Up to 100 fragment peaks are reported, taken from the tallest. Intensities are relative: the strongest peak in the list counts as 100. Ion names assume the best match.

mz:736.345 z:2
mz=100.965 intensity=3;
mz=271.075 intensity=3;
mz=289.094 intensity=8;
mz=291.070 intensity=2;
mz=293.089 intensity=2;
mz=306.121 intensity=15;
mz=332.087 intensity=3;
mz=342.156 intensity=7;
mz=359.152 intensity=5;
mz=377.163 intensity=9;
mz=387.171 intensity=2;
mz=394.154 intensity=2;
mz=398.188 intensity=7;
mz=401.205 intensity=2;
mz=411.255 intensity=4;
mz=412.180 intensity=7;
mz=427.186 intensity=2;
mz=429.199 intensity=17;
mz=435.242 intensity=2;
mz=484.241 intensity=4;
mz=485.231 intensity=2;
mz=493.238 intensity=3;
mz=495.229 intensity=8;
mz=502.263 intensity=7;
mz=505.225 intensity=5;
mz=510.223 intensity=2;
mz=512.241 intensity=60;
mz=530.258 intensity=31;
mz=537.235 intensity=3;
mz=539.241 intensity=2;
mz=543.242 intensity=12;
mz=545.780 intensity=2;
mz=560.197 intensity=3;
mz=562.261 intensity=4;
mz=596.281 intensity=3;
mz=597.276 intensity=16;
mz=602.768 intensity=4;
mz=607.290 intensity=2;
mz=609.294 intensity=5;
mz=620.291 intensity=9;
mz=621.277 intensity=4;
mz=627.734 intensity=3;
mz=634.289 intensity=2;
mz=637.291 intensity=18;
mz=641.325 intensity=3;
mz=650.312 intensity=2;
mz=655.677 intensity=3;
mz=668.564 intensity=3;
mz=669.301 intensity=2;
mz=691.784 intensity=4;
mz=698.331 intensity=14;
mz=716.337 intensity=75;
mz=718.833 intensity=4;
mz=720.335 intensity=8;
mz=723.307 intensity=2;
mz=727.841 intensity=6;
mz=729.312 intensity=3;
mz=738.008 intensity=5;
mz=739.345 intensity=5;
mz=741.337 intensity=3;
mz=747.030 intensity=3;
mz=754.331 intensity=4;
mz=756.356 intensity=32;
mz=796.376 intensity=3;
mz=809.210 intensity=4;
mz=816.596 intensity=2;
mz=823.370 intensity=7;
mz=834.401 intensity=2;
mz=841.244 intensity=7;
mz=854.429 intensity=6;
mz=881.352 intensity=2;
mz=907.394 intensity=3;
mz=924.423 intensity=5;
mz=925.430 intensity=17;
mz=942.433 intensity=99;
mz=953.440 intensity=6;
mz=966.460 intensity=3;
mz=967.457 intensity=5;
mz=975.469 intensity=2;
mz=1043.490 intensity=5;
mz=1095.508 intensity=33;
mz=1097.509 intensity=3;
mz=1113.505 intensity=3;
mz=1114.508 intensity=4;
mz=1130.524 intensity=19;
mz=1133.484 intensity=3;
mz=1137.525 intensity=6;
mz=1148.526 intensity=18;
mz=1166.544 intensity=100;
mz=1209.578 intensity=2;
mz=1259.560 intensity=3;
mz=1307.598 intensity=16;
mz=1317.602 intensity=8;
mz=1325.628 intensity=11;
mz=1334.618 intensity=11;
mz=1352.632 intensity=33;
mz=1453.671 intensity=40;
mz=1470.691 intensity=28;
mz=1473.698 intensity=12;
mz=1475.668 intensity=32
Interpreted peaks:
y6	716.337
y8	942.433
y9	1043.490
y10	1130.524
b5	530.258
b7	756.356
b9	967.457
b10	1095.508
b11	1166.544
b12	1352.632
y6-H2O	698.331
y8-H2O	924.423
y10-NH3	1113.505
b4-NH3	412.180
b5-H2O	512.241
b6-H2O	609.294
b11-H2O	1148.526
b12-H2O	1334.618
a5	502.263
parent-NH3++	727.841
int(PNQAW)	597.276
y10-NH3 M+1	1114.508
Rank 1: NVQSTPEPNQAWT
Match confidence: 99%
Alternative assignments: none close
Formula: C63H94N18O23
Calculated monoisotopic mass: 1470.6739 Da
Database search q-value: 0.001
Observed mass: 1470.675 Da
Peptide ends: one end was not made by the enzyme

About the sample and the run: The sample was obtained from Caenorhabditis elegans. Mixed-stage worm extracts; EEF-1A enriched on strong cation exchange spin columns, gel band (~50 kDa) excised, in-gel chymotrypsin or Glu-C digestion, C18 desalting; nanoLC-MS/MS on Q Exactive or timsTOF Pro. Enzyme: Glu-C.